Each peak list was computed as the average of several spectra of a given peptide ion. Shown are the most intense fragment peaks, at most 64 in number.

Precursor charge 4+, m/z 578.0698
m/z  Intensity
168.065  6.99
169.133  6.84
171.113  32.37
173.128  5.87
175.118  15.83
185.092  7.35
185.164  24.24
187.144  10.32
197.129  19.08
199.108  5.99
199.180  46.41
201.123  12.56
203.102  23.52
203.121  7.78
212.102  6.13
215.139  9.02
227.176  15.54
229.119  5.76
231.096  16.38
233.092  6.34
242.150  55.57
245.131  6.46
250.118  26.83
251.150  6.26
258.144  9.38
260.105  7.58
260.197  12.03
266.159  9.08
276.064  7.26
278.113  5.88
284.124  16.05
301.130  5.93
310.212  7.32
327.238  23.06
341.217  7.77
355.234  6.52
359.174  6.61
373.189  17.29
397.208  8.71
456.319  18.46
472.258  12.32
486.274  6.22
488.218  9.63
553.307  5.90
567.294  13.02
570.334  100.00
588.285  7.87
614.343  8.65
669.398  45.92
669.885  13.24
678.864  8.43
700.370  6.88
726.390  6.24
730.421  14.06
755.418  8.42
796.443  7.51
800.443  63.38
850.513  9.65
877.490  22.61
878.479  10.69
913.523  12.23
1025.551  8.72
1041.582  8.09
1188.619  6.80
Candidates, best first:
1. LVDC(+57.02)VIVATPN(+0.98)YLHKEPVIK (0.90)
Modifications: carbamidomethylation on C4 and deamidation on N11
Chemical formula: C106H173N25O30S
Calculated mass: 2308.2501 Da
Matched intensity: 9%
Taxon: Escherichia coli
Peak identities: a2 185.164 | y2 260.197 | y4 456.319 | b4 488.218 | b6 700.370 | y14-18(2+) 796.443 | y7 850.513

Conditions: Species: Escherichia coli. Which fragmentation method? HCD.